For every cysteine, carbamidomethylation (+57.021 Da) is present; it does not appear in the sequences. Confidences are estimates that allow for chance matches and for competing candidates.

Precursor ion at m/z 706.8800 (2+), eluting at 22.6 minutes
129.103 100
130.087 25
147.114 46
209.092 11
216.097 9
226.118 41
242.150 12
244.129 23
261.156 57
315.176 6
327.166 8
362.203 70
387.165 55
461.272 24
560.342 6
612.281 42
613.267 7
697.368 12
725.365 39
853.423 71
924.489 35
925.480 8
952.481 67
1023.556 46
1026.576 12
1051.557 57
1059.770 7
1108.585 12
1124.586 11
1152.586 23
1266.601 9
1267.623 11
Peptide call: [Formyl]-SRDPQLQVVTNK, probability 70%; alternatively S[Formyl]RDPQLQVVTNK, probability 15%
Same sequence; the site is what is uncertain.
Neutral mass: 1411.745 Da
Marked peaks under the best match:
y1-H2O+ 129.10
y1-NH3+ 130.09
y1+ 147.11
int TN 216.10
int PQ 226.12
int QL 242.15
y2-NH3+ 244.13
y2+ 261.16
y3+ 362.20
b3+ 387.17
y4+ 461.27
y5+ 560.34
b5+ 612.28
a6+ 697.37
b6+ 725.37
b7+ 853.42
a8+ 924.49
b8+ 952.48
a9+ 1023.56
y9+ 1026.58
b9+ 1051.56
y10-NH3+ 1124.59
b10+ 1152.59

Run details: Enzyme used for proteolysis: trypsin. Dissociation method: HCD.